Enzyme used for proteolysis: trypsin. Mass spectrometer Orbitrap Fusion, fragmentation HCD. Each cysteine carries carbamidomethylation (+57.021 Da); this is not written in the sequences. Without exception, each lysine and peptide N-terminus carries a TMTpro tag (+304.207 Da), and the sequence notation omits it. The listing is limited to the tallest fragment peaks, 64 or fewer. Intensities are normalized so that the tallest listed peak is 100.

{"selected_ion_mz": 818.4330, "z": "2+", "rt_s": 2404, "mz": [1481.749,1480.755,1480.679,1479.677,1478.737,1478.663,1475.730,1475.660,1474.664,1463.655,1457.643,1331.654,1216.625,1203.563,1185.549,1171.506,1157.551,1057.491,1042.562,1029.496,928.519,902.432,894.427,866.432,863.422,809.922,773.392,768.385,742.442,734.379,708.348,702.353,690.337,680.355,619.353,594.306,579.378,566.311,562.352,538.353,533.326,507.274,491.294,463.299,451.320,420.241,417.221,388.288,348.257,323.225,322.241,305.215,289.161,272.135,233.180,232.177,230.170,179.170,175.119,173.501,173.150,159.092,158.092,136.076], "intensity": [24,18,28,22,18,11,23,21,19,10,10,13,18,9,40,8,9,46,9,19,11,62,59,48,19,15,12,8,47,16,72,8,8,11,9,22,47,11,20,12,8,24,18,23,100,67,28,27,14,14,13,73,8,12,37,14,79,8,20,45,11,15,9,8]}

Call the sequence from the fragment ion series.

From precursor m/z 818.4330 and charge 2+, the neutral mass comes to 1634.851 Da.

y series from the C-terminal end, starting value H2O + H+ (19.018):
y1 451.320: +432.302 = K(+304.21)
y2 579.378: +128.058 = Q
y3 742.442: +163.064 = Y
y4 928.519: +186.077 = W
y5 1042.562: +114.043 = N
y7 1216.625: +174.063 = perhaps S + S
Intact peptide (MH+) less the final y ion: 419.23 = D with the terminal +304.21

b series, read from the N-terminus, beginning at a proton (1.007):
b1 420.241: +419.234 = D with the terminal +304.21
b2 507.274: +87.033 = S
b3 594.306: +87.032 = S
b4 708.348: +114.042 = N
b5 894.427: +186.079 = W
b6 1057.491: +163.064 = Y
b7 1185.549: +128.058 = Q
Subtract the last b ion from the whole peptide (MH+, less water): 432.30 = K(+304.21)

The spectrum is assigned to DSSNWYQK, calculated mass 1634.855 Da.

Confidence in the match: very high, 99%
Fragment assignments: imm Y (136.08), imm W (159.09), whole tag (305.22), b1+ (420.24), y1+ (451.32), b2+ (507.27), y2-NH3+ (562.35), a3+ (566.31), y2+ (579.38), b3+ (594.31), a4+ (680.36), b4-H2O+ (690.34), b4+ (708.35), y3+ (742.44), prec-NH3++ (809.92), a5+ (866.43), b5+ (894.43), y4+ (928.52), a6+ (1029.50), y5+ (1042.56), b6+ (1057.49), a7+ (1157.55), b7+ (1185.55), y7+ (1216.63)